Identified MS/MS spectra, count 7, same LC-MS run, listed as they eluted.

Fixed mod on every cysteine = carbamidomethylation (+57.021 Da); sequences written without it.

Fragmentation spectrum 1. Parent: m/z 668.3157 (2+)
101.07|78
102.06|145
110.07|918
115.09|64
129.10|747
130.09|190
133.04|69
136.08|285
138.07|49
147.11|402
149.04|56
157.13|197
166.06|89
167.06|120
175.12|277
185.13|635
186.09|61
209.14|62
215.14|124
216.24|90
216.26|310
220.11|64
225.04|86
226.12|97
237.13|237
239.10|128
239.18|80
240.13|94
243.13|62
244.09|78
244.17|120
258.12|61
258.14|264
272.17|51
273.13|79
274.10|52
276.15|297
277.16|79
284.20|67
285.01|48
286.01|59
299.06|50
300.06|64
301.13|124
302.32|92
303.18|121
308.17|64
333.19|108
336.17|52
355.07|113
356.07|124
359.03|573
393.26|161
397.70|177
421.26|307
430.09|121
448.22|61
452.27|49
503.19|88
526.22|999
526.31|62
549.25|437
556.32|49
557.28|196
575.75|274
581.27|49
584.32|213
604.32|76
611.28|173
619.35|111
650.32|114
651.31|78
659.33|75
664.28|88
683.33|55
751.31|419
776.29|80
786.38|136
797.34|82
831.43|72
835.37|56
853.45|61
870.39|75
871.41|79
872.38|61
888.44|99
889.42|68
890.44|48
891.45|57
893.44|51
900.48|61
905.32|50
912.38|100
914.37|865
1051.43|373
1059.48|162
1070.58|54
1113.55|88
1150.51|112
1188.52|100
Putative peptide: IAVHYSDSGEEK isolated at M+1
Conf.: 99%
Identified fragments:
102.06,E immonium
110.07,H immonium
129.10,y(1)-H2O
130.09,y(1)-NH3
136.08,Y immonium
147.11,y(1)
157.13,a(2)
185.13,b(2)
209.14,int(VH-CO)
237.13,int(VH)
258.14,y(2)-H2O
273.13,int(HY-CO)
274.10,int(SGE)
276.15,y(2)
284.20,b(3)
301.13,int(HY)
308.17,int(AVH)
393.26,a(4)
421.26,b(4)
503.19,int(HYSD)
526.22,y(9)²⁺
549.25,y(5)
556.32,a(5)
575.75,y(10)²⁺
584.32,b(5)
611.28,y(11)²⁺
664.28,y(6)
751.31,y(7)
786.38,b(7)
914.37,y(8)
1051.43,y(9)
1059.48,b(10)
1150.51,y(10)
1188.52,b(11)

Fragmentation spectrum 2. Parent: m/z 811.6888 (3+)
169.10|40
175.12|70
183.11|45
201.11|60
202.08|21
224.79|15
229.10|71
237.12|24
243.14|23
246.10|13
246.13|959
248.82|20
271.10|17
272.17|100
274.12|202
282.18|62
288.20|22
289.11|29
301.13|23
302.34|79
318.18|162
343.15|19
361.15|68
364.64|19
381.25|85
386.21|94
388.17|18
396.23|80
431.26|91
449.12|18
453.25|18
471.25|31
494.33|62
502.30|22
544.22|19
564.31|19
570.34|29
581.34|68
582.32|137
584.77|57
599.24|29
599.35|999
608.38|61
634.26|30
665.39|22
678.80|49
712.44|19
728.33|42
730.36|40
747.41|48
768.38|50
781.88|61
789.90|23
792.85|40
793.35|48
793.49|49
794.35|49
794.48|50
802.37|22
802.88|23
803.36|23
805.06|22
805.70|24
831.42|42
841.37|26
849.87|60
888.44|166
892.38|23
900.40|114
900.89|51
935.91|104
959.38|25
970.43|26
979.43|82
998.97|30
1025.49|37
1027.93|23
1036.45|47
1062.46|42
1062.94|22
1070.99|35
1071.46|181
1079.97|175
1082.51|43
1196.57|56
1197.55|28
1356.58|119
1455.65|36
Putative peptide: CISNSATNEVCNGHGTCAINPR isolated at M+1
Conf.: 99%
Identified fragments:
175.12,y(1)
202.08,int(SN)
246.13,a(2)
271.10,int(SNS-H2O)
272.17,y(2)
274.12,b(2)
289.11,int(SNS)
343.15,b(3)-H2O
361.15,b(3)
386.21,y(3)
396.23,int(AINP)
544.22,b(5)-H2O
570.34,y(5)
678.80,y(12)²⁺
728.33,y(13)²⁺
730.36,y(6)
792.85,y(14)²⁺
793.35,y(14)²⁺ isotope
805.70,prec-NH3³⁺
831.42,y(7)
841.37,y(15)-NH3²⁺
849.87,y(15)²⁺
888.44,y(8)
900.40,y(16)²⁺
935.91,y(17)²⁺
959.38,b(9)-H2O
970.43,y(18)-H2O²⁺
979.43,y(18)²⁺
1025.49,y(9)
1027.93,y(19)-NH3²⁺
1036.45,y(19)²⁺
1070.99,y(20)-H2O²⁺
1071.46,y(20)-NH3²⁺
1079.97,y(20)²⁺
1082.51,y(10)
1196.57,y(11)
1356.58,y(12)
1455.65,y(13)

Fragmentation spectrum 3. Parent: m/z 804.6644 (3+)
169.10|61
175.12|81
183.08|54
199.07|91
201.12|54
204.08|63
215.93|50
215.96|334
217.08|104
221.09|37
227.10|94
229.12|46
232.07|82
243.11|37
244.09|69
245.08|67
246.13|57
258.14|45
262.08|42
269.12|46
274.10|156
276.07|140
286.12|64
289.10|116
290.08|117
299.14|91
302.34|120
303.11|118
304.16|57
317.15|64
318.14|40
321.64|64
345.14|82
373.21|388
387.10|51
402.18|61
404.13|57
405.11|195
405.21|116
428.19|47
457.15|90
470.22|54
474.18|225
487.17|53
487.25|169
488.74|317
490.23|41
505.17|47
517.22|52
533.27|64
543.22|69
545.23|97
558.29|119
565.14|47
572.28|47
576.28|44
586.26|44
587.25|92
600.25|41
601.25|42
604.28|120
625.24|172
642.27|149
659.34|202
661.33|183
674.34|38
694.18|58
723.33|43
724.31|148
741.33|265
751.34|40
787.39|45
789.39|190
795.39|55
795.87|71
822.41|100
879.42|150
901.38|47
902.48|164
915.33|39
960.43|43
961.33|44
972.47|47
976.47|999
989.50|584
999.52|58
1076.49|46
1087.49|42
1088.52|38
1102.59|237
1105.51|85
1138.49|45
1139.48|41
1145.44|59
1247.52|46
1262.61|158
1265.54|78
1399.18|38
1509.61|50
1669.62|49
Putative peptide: CAAGNPAVCDECEPGYTANPEK isolated at M+2
Conf.: 99%
Identified fragments:
169.10,int(PA)
204.08,a(2)
217.08,int(DE-CO)
221.09,int(GY)
227.10,int(EP)
232.07,b(2)
243.11,int(AGN)
245.08,int(DE)
258.14,y(2)-H2O
262.08,int(EC-CO)
269.12,int(GNP)
276.07,int(CD)
290.08,int(EC)
303.11,b(3)
318.14,int(PGY)
373.21,y(3)
387.10,int(CDE-H2O)
405.11,int(CDE)
428.19,int(PAVC)
457.15,b(5)-NH3
470.22,y(4)-NH3
474.18,b(5)
487.25,y(4)
488.74,y(9)²⁺
543.22,int(PAVCD)
558.29,y(5)
604.28,int(PGYTAN)
625.24,b(7)-NH3
642.27,b(7)
659.34,y(6)
723.33,b(8)-H2O
724.31,b(8)-NH3
741.33,b(8)
822.41,y(7)
879.42,y(8)
901.38,b(9)
976.47,y(9)
1087.49,y(10)-H2O
1105.51,y(10)
1145.44,b(11)
1247.52,y(11)-H2O
1265.54,y(11)
1509.61,y(13)
1669.62,y(14)

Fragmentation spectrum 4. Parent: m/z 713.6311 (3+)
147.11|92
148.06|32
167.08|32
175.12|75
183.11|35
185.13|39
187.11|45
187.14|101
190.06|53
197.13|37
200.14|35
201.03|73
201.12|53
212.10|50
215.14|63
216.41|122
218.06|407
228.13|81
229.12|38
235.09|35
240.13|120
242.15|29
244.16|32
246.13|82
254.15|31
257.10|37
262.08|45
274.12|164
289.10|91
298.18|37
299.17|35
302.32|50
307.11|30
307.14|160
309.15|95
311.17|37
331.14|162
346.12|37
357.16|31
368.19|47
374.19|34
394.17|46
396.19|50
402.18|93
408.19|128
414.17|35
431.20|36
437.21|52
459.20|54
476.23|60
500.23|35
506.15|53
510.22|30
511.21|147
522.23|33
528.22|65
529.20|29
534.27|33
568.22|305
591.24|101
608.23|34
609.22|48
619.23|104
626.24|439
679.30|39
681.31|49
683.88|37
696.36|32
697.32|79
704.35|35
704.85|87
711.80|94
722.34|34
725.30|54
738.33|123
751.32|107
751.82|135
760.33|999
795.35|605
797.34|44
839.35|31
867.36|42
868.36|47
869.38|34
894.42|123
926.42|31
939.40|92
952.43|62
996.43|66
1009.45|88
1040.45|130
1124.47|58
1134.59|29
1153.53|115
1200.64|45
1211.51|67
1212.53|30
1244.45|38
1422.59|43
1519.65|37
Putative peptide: GCIAGCPPNSDDVGGICTCK isolated at M+1
Conf.: 99%
Identified fragments:
147.11,y(1)
185.13,int(IA)
190.06,a(2)
212.10,int(PN)
218.06,b(2)
228.13,int(GGI)
242.15,int(IAG)
246.13,int(CI-CO)
262.08,int(CT)
274.12,int(CI)
289.10,int(AGC)
307.14,y(2)
309.15,int(PPN)
331.14,b(3)
374.19,a(4)
396.19,int(PPNS)
402.18,b(4)
408.19,y(3)
431.20,a(5)
459.20,b(5)
511.21,int(PPNSD)
568.22,y(4)
591.24,a(6)
619.23,b(6)
626.24,int(PPNSDD)
681.31,y(5)
711.80,y(13)²⁺
738.33,y(6)
751.32,y(14)-H2O²⁺
751.82,y(14)-NH3²⁺
760.33,y(14)²⁺
795.35,y(7)
894.42,y(8)
1009.45,y(9)
1124.47,y(10)
1211.51,y(11)
1422.59,y(13)
1519.65,y(14)

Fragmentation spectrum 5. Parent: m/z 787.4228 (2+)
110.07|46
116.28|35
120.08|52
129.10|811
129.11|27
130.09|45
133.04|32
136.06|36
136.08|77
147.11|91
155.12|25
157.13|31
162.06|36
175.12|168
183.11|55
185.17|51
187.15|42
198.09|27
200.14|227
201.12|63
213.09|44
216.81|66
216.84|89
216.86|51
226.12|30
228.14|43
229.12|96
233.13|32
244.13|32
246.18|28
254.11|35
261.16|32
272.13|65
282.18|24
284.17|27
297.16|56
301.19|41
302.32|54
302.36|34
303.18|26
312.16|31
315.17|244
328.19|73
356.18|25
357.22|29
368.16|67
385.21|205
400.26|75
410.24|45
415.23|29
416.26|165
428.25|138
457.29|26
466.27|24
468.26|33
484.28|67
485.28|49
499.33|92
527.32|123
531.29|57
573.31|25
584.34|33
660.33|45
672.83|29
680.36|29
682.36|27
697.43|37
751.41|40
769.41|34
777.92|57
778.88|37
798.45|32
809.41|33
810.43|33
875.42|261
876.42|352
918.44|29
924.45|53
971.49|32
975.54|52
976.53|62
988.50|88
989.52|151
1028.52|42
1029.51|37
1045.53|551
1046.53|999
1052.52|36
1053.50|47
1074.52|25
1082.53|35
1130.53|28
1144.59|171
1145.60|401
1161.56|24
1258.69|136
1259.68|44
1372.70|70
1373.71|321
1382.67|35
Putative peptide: AKDLVGLSQEDLQR isolated at M+2
Conf.: 99%
Identified fragments:
129.11,R immonium
175.12,y(1)
183.11,b(2)-NH3
200.14,b(2)
297.16,b(3)-H2O
303.18,y(2)
315.17,b(3)
328.19,int(DLV)
385.21,int(DLVG)
400.26,a(4)
410.24,b(4)-H2O
416.26,y(3)
428.25,b(4)
527.32,b(5)
531.29,y(4)
584.34,b(6)
660.33,y(5)
697.43,b(7)
777.92,prec-NH3²⁺
875.42,y(7)
876.42,y(7) isotope
971.49,y(8)-NH3
988.50,y(8)
1045.53,y(9)
1046.53,y(9) isotope
1144.59,y(10)
1145.60,y(10) isotope
1372.70,y(12)
1373.71,y(12) isotope

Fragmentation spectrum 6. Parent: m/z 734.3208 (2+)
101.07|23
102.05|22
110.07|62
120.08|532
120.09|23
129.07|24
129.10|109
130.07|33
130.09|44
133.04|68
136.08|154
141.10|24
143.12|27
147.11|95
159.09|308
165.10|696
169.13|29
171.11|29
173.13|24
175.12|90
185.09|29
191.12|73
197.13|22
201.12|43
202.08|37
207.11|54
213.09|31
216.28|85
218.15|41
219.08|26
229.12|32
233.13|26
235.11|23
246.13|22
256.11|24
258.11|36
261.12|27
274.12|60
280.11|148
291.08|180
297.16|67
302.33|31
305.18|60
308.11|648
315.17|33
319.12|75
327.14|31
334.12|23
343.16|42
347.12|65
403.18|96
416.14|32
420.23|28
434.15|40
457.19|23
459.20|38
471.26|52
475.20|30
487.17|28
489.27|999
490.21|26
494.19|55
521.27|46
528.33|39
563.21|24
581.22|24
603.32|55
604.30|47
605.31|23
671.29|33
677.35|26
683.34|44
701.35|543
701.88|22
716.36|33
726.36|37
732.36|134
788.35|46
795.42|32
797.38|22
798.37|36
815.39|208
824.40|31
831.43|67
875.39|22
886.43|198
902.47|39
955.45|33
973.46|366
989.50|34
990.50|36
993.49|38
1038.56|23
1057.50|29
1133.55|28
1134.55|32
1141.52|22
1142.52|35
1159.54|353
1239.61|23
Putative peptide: FCWSANPDPSSAK isolated at M+1
Conf.: 99%
Identified fragments:
120.08,F immonium
129.10,y(1)-H2O
130.09,y(1)-NH3
133.04,C(cam) immonium
147.11,y(1)
159.09,W immonium
185.09,int(PS)
201.12,y(2)-NH3
213.09,int(PD)
218.15,y(2)
256.11,int(WS-H2O)
274.12,int(WS)
280.11,a(2)
305.18,y(3)
308.11,b(2)
319.12,int(CW-CO)
343.16,int(PSSA)
347.12,int(CW)
416.14,int(CWS-H2O)
434.15,int(CWS)
459.20,int(WSAN)
471.26,y(5)-H2O
489.27,y(5)
494.19,b(3)
563.21,b(4)-H2O
581.22,b(4)
683.34,y(7)-H2O
701.35,y(7)
797.38,y(8)-H2O
798.37,y(8)-NH3
815.39,y(8)
886.43,y(9)
955.45,y(10)-H2O
973.46,y(10)
1141.52,y(11)-H2O
1142.52,y(11)-H2O isotope
1159.54,y(11)

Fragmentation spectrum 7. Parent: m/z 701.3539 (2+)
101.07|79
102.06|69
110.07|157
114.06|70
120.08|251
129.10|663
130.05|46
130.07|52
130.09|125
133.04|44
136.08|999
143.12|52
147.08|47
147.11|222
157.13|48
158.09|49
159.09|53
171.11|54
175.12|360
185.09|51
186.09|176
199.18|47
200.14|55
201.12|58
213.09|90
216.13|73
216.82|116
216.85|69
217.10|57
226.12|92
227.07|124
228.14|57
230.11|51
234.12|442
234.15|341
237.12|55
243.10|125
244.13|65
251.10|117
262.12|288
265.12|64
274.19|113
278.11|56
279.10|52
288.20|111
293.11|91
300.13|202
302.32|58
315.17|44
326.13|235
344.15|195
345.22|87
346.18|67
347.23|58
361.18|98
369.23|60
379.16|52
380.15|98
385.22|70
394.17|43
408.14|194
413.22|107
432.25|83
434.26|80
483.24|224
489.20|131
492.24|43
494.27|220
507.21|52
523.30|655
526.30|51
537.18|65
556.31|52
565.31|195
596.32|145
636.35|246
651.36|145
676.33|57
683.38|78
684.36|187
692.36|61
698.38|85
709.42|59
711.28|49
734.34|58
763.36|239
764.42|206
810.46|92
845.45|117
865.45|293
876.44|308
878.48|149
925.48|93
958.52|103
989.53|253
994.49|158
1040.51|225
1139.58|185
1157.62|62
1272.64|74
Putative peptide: NFVDDTLIHNGR isolated at M+1
Conf.: 99%
Identified fragments:
110.07,H immonium
120.08,F immonium
158.09,y(1)-NH3
175.12,y(1)
234.12,a(2)
262.12,b(2)
346.18,y(3)
361.18,b(3)
483.24,y(4)
596.32,y(5)
709.42,y(6)
810.46,y(7)
925.48,y(8)
1040.51,y(9)
1139.58,y(10)

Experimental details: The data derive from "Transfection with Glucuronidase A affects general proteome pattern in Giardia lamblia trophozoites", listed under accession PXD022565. The material is from Giardia duodenalis assemblage B. Conditions of this sample: strain: WBC6; material: trophozoites; genotype: wild type (untransfected); medium: modified TYI-S-33. The proteins were cleaved with trypsin. Recorded with HCD fragmentation (instrument: Q Exactive HF).